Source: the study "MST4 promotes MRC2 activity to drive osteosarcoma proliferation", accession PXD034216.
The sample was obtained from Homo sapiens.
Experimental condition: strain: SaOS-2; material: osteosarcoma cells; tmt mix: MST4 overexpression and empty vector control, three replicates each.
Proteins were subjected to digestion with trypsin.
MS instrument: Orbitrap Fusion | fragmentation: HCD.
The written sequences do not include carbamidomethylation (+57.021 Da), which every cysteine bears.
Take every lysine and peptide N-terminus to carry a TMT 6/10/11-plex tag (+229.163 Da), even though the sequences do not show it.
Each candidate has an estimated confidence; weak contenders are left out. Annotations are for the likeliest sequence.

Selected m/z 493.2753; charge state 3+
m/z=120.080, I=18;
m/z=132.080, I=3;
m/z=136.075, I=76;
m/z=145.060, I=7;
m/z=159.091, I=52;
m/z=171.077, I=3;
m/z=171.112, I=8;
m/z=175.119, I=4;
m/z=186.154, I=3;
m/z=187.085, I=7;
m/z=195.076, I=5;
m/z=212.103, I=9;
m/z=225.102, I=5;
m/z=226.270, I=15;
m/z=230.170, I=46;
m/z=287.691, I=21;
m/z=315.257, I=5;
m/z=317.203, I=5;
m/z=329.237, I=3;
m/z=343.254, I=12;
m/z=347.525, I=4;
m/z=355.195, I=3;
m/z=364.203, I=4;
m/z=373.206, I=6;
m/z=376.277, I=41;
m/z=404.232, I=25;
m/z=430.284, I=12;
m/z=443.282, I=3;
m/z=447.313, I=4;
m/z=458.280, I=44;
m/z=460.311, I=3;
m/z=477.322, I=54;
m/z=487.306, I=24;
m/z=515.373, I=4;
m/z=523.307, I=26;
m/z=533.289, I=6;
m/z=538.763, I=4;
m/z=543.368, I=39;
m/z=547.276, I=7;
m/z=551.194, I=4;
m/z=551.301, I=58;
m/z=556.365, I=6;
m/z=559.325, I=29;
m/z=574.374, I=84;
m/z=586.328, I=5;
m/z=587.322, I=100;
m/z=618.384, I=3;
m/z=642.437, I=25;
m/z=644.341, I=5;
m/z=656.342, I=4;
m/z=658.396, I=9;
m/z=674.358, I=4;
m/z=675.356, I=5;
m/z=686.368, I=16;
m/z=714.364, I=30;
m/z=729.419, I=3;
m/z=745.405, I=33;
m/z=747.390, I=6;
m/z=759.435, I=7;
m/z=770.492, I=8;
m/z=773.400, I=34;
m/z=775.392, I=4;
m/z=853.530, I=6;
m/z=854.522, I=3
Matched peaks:
y1 +K	376.277
y2 +T	477.322
y3 +P	574.374
y3 2+	287.691
b1 +L	343.254
b2 +D	458.280
b3 +E	587.322
b4 +W	773.400
y3-H2O	556.365
a1	315.257
a2	430.284
a3	559.325
a4	745.405
immonium W	159.091
whole tag	230.170
Candidate: LDEWMPTK (very high)
Mods: only the fixed ones; Elemental formula: C62[13C]8H110N12[15N]2O18S; Monoisotopic mass: 1476.8052 Da; Mass error: -0.8 ppm; Explained intensity: 52%; From protein: Large ribosomal subunit protein mL39 (MRPL39, Q9NYK5); Location: 189-196